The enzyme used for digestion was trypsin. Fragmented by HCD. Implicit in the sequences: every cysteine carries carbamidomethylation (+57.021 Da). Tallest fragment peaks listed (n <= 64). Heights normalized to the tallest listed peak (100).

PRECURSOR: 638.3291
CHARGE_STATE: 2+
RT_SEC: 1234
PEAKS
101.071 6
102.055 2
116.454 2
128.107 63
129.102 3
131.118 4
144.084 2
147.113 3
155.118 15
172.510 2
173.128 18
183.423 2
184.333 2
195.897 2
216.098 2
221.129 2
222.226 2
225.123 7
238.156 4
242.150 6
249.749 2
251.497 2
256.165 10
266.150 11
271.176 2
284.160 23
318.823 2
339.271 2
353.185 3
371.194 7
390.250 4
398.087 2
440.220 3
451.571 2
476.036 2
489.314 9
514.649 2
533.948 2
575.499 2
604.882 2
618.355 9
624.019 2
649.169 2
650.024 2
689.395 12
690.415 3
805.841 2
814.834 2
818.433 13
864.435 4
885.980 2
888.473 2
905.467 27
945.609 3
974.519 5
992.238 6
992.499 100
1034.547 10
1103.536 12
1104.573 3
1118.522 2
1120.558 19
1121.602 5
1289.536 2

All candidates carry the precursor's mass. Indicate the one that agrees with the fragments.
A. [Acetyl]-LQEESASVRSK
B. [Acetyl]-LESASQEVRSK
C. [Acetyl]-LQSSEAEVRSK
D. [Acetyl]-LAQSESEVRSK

C fits best. Matched fragment ions of the b and y series: 6 for A, 5 for B, 11 for C and 5 for D.

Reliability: 0.99
Annotated peaks: {"imm(Q)": 101.071, "imm(E)": 102.055, "a1": 128.107, "y1-H2O": 129.102, "y1": 147.113, "QS internal": 216.098, "a2": 256.165, "b2-H2O": 266.150, "b2": 284.160, "b3-H2O": 353.185, "b3": 371.194, "y3": 390.250, "y4": 489.314, "y5": 618.355, "y6": 689.395, "y7": 818.433, "y8": 905.467, "y9": 992.499, "y10-NH3": 1103.536, "y10": 1120.558}